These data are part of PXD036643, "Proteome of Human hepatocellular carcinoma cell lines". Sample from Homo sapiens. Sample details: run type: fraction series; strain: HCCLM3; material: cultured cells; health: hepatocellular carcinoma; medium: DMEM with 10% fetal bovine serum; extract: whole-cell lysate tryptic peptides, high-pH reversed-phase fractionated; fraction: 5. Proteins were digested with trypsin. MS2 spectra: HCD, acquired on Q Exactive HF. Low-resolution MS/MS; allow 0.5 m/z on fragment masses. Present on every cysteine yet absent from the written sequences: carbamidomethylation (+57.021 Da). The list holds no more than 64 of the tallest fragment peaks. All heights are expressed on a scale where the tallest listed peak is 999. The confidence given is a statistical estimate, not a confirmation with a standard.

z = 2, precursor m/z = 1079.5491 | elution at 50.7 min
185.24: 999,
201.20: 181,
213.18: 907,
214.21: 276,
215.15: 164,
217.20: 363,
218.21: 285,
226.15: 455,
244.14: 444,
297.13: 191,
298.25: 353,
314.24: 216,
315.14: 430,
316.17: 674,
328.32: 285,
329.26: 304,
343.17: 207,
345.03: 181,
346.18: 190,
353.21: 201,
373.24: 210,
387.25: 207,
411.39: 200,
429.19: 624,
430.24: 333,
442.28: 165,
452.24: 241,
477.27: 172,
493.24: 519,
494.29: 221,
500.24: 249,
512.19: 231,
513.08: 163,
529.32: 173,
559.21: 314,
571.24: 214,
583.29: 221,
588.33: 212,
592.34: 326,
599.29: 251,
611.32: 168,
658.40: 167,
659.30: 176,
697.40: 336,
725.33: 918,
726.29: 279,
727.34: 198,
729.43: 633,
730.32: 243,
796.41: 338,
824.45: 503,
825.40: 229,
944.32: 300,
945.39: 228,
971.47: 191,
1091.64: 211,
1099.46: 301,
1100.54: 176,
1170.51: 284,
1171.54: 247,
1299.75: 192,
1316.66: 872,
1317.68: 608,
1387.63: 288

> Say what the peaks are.
346.18 → y(3) +QAK
493.24 → y(4) +F
592.34 → y(5) +V
729.43 → y(6) +H
944.32 → y(8) +SQ
1091.64 → y(9) +F
1316.66 → y(11) +PQ
659.30 → y(11)(2+)
1387.63 → y(12) +A
213.18 → b(2) +IV
314.24 → b(3) +T
429.19 → b(4) +D
201.20 → y(2)-NH3
824.45 → b(8)-H2O
185.24 → a(2)
500.24 → a(5)
494.29 → y(4) M+1
730.32 → y(6) M+1
945.39 → y(8) M+1
1317.68 → y(11) M+1

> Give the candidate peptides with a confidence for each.
IVTDVNEAPQFSQHVFQAK
Confidence: 99%